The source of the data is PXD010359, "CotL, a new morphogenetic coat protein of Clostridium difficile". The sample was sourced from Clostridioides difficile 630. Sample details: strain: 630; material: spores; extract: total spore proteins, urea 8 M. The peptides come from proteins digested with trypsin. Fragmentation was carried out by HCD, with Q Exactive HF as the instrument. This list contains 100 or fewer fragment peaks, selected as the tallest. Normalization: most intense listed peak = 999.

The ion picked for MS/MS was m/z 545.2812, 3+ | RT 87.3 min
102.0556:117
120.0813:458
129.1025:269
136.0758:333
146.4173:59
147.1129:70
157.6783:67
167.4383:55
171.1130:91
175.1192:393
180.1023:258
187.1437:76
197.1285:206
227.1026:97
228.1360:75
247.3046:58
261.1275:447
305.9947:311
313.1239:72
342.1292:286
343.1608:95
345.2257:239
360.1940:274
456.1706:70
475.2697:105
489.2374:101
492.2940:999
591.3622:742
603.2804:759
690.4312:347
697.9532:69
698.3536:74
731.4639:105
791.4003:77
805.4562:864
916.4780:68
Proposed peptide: LM[+15.9949]VENPEDVVFGLR (prob. 0.99)
Modified residues: oxidation on M2
Chemical formula: C72H116N18O23S
Calculated monoisotopic mass: 1632.8181 Da
Mass error: +2.2 ppm
Intensity explained: 76%
Cleavages seen: 10 of 13
Order not shown by the fragments: L1-M2, P6-E7, G12-L13
Annotated peaks: 102.0556 = Imm-E, 120.0813 = Imm-F, 171.1130 = internal GL, 175.1192 = y(1), 197.1285 = b(2)-CH4SO, 227.1026 = internal PE, 261.1275 = b(2), 342.1292 = internal PED, 343.1608 = internal VEN, 345.2257 = y(3), 360.1940 = b(3), 456.1706 = internal NPED, 475.2697 = y(4)-NH3, 489.2374 = b(4), 492.2940 = y(4), 591.3622 = y(5), 603.2804 = b(5), 690.4312 = y(6), 805.4562 = y(7)